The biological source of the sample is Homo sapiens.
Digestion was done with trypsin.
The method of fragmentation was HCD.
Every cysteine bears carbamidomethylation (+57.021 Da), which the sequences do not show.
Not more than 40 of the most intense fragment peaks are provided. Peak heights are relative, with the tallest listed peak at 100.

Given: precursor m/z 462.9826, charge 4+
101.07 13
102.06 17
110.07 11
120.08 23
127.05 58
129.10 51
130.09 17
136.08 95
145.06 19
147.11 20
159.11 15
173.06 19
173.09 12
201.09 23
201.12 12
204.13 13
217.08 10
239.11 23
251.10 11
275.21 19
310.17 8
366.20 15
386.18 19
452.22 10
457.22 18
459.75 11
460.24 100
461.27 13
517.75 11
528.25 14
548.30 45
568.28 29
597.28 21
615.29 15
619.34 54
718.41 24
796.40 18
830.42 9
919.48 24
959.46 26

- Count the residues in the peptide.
  It contains 16 residues.

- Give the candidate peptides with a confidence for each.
  GDYYRYLAEVASGEKK
Est. probability: 99%

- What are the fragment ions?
  102.06 (immonium E); 129.10 (y_1-H2O); 130.09 (y_1-NH3); 136.08 (immonium Y); 145.06 (a_2); 147.11 (y_1); 173.06 (b_2); 173.09 (internal AE-CO); 201.09 (internal AE); 275.21 (y_2); 310.17 (y_6(2+)); 457.22 (b_7-H2O(2+)); 459.75 (y_9(2+)); 461.27 (y_4); 548.30 (y_5); 568.28 (b_15(3+)); 619.34 (y_6); 718.41 (y_7); 830.42 (y_8-NH3)
Looks chimeric with: THFAASVTDPERFWGK [z=4] - 204.13 (y_2); 239.11 (b_2); 386.18 (b_3); 528.25 (b_5); 615.29 (b_6); 919.48 (y_7)